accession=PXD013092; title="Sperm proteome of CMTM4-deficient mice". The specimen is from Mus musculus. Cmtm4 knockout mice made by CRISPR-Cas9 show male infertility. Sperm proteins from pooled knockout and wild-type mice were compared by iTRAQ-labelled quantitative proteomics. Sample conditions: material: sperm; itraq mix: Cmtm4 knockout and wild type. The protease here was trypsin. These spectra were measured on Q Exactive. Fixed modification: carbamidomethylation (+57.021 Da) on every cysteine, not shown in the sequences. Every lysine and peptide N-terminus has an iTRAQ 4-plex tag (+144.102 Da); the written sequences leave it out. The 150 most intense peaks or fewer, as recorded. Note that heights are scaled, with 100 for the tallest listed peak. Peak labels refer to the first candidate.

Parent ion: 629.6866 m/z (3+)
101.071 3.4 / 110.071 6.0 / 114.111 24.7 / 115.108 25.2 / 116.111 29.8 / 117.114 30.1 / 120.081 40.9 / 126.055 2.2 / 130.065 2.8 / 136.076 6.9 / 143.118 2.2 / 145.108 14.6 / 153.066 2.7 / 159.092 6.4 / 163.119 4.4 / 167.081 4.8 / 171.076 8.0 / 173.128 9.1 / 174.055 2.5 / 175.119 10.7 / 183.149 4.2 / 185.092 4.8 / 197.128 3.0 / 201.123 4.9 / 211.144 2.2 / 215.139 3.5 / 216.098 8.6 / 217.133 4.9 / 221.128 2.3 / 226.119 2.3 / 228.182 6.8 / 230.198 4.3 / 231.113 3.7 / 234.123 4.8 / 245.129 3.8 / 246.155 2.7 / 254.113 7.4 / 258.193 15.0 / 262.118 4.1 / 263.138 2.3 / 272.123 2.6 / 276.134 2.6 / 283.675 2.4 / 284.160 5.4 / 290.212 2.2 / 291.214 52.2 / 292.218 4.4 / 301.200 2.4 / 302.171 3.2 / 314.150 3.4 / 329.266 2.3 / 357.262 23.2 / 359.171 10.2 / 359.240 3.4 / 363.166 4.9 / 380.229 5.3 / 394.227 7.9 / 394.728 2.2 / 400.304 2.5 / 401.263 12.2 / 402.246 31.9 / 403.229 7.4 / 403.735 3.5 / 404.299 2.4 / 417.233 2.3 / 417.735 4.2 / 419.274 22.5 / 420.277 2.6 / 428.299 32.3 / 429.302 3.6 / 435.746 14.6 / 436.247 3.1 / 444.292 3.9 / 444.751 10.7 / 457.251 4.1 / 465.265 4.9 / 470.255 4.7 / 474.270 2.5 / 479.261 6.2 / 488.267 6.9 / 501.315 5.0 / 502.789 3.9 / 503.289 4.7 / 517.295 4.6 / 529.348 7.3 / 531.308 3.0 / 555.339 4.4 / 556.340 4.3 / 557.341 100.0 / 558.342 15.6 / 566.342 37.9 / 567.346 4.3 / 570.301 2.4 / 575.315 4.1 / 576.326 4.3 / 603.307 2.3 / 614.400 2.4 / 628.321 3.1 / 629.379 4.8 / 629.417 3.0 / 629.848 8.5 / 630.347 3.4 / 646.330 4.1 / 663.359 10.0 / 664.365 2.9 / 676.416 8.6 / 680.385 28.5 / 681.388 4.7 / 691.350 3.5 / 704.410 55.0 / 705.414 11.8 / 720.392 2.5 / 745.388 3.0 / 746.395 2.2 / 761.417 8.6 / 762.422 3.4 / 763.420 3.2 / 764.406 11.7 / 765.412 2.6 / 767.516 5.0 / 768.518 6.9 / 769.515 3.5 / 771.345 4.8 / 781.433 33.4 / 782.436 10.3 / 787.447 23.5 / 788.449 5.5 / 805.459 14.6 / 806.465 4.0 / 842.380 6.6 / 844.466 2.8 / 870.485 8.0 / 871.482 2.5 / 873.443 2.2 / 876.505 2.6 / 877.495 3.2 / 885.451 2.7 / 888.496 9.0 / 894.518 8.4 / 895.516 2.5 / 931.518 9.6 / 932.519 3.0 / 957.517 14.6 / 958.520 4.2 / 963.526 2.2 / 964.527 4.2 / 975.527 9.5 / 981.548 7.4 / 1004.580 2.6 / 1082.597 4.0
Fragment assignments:
* 291.214 = y1+
* 419.274 = y2+
* 566.342 = y3+
* 283.675 = y3++
* 680.385 = y4+
* 781.433 = y5+
* 894.518 = y6+
* 981.548 = y7+
* 1082.597 = y8+
* 258.193 = b1+
* 357.262 = b2+
* 428.299 = b3+
* 557.341 = b4+
* 704.410 = b5+
* 805.459 = b6+
* 401.263 = y2-H2O+
* 402.246 = y2-NH3+
* 663.359 = y4-NH3+
* 764.406 = y5-NH3+
* 876.505 = y6-H2O+
* 877.495 = y6-NH3+
* 964.527 = y7-NH3+
* 787.447 = b6-H2O+
* 888.496 = b7-H2O+
* 975.527 = b8-H2O+
* 230.198 = a1+
* 329.266 = a2+
* 400.304 = a3+
* 529.348 = a4+
* 676.416 = a5+
* 173.128 = int(SL-CO)
* 197.128 = int(LT-H2O)
* 201.123 = int(SL)
* 215.139 = int(LT)
* 216.098 = int(TN)
* 234.123 = int(NF-CO)
* 262.118 = int(NF)
* 276.134 = int(FQ)
* 284.160 = int(TSL-H2O)
* 302.171 = int(TSL)
* 363.166 = int(TNF)
* 101.071 = Q immonium
* 120.081 = F immonium
* 145.108 = whole tag
* 114.111 = reporter ion
* 115.108 = reporter ion
* 116.111 = reporter ion
* 117.114 = reporter ion
* 292.218 = y1+ 13C
* 420.277 = y2+ 13C
* 429.302 = b3+ 13C
* 558.342 = b4+ 13C
* 567.346 = y3+ 13C
* 664.365 = y4-NH3+ 13C
* 681.388 = y4+ 13C
* 705.414 = b5+ 13C
* 765.412 = y5-NH3+ 13C
* 782.436 = y5+ 13C
* 788.449 = b6-H2O+ 13C
* 806.465 = b6+ 13C
* 895.516 = y6+ 13C
Match: LVAEFTTSLTNFQK
Certainty: very strong
Modified residues: only the fixed ones | Formula: C81[13C]6H139N19[15N]2O25 | Backbone bonds with an ion: 13 of 13 | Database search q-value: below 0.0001 | Source protein: Syntaxin-7 (Stx7, O70439) | Species: Mus musculus | Measured neutral mass: 1886.038 Da